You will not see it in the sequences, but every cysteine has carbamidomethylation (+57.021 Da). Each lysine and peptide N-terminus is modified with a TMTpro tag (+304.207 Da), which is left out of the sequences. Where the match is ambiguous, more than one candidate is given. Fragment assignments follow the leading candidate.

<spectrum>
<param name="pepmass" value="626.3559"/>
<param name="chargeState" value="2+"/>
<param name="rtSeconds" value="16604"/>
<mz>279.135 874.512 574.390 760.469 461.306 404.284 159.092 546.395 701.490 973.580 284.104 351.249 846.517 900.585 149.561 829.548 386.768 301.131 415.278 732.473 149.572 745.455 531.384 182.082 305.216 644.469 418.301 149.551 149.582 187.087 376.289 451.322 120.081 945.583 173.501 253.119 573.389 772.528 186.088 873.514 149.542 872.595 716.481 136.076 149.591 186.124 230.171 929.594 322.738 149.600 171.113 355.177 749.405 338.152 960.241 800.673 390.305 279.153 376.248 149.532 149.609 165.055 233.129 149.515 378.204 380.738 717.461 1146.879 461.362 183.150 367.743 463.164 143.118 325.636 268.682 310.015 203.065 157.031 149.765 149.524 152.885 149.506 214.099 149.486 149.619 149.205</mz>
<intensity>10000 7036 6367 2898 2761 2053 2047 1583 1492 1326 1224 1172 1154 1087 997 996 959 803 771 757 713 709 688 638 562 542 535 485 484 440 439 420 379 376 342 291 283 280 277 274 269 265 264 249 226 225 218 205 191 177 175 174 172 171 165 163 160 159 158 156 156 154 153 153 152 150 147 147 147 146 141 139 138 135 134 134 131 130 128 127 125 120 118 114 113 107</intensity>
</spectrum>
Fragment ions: 136.076: imm(Y), 143.118: int GI-28, 159.092: imm(W), 171.113: int GI, 182.082: y1, 279.135: y2, 301.131: int WN, 305.216: cleaved tag, 376.289: a1, 378.204: y3, 404.284: b1, 461.306: b2, 546.395: a3, 574.390: b3, 732.473: a4, 760.469: b4, 846.517: a5, 874.512: b5, 945.583: a6, 973.580: b6
What it could be: {"VGIWNVPY": "secure, 99%"}
PTMs: only the fixed ones | Elemental formula: C55[13C]7H91N11[15N]2O14 | Theoretical neutral mass: 1250.6984 Da | Error: -0.9 ppm | Bond coverage: 7 of 7 | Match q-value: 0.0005 | Source protein: Procollagen-lysine,2-oxoglutarate 5-dioxygenase 2 (Plod2, Q9R0B9) | Taxon: Mus musculus | Observed mass: 1250.697 Da | Residues whose order the peaks leave open: none

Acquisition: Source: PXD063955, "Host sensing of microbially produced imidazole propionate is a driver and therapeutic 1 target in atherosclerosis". The sample comes from Mus musculus. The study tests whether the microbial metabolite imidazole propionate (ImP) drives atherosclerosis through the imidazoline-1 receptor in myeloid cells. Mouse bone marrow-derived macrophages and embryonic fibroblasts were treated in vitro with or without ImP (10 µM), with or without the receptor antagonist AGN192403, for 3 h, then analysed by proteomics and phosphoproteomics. The enzyme used for digestion was trypsin. Instrument and fragmentation method: Orbitrap Fusion, HCD.